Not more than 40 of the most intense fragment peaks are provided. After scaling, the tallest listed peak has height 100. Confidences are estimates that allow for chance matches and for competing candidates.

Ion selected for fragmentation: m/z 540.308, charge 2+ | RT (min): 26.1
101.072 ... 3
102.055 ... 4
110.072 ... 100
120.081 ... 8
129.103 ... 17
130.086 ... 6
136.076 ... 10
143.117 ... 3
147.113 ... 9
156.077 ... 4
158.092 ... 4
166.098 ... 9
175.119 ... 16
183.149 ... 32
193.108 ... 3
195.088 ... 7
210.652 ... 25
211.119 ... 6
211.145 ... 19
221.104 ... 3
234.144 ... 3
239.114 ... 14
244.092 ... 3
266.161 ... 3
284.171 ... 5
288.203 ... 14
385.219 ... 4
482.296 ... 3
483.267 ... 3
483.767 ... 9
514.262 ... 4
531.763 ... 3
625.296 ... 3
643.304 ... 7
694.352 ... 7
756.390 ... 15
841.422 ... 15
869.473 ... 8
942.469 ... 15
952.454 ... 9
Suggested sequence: IPIIEETHK
Probability correct: 99%
PTMs: none
Molecular formula: C49H82N12O15
Cleavages seen: 8 of 8
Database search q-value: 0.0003
Measured neutral mass: 1078.601 Da
Residues whose order the peaks leave open: none
Assignments: imm(E) (102.06); imm(H) (110.07); y1-H2O (129.10); y1-NH3 (130.09); y1 (147.11); a2 (183.15); internal TH-CO (211.12); b2 (211.15); internal TH-H2O (221.10); internal TH (239.11); y2-H2O (266.16); y2 (284.17); y3 (385.22); y8²⁺ (483.77); y4 (514.26); y5-H2O (625.30); y5 (643.30); y6 (756.39); y7 (869.47)

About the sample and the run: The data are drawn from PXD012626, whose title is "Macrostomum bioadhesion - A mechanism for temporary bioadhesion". Taxonomy: Macrostomum lignano. Conditions of this sample: strain: DV1. The protease used was trypsin. Fragment spectra were generated by HCD and measured on Q Exactive.